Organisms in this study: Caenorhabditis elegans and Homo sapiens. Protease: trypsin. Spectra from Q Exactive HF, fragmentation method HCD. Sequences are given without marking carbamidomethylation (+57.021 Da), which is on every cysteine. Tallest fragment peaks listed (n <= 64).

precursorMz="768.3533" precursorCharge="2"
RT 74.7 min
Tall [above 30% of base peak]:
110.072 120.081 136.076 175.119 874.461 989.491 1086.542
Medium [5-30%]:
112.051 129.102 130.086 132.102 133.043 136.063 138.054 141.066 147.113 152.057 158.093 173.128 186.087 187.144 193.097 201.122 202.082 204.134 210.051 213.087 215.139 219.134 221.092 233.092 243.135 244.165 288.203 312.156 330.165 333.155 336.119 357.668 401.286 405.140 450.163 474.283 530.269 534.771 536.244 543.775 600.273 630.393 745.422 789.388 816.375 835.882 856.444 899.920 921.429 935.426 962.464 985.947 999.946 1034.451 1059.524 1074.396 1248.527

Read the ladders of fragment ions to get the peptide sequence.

Charge 2+ and m/z 768.3533 put the neutral mass of the precursor at 1534.692 Da.

y series | from C-terminus | start H2O + H+ (19.018):
y1 175.119: +156.101 = R
y2 288.203: +113.084 = L/I
y3 401.286: +113.083 = L/I
y5 630.393: +229.107 = maybe Q + T; order not shown
y6 745.422: +115.029 = D
y7 874.461: +129.039 = E
y8 989.491: +115.030 = D
y9 1086.542: +97.051 = P
Subtracting the last y ion from MH+: 449.16 = a stretch that the mass alone does not identify

b series, read from the N-terminus, beginning at a proton (1.007):
b2 221.092: +220.085 = maybe G + Y; order not shown
b3 336.119: +115.027 = D
b4 450.163: +114.044 = N

Together the steps give {220.085}DNPDED{229.107}LLR, with each open stretch written as its mass. Mass does not tell L from I, so L stands for either.

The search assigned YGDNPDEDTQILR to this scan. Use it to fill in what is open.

220.085 Da is YG, whose residues add up to 220.085.
229.107 Da is TQ, whose residues add up to 229.106.
Its calculated mass is 1534.690 Da, and the precursor gives 1534.692.

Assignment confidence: 0.99
Peak assignments:
imm. Y 136.076
y9 1086.542
y1 175.119
y7 874.461
y8 989.491
y1-NH3 158.093
b3 336.119
y9++ 543.775
y5 630.393
y6 745.422
y2 288.203
b2 221.092
internal-PD 213.087
b4 450.163
y9-H2O++ 534.771
y3 401.286
a2 193.097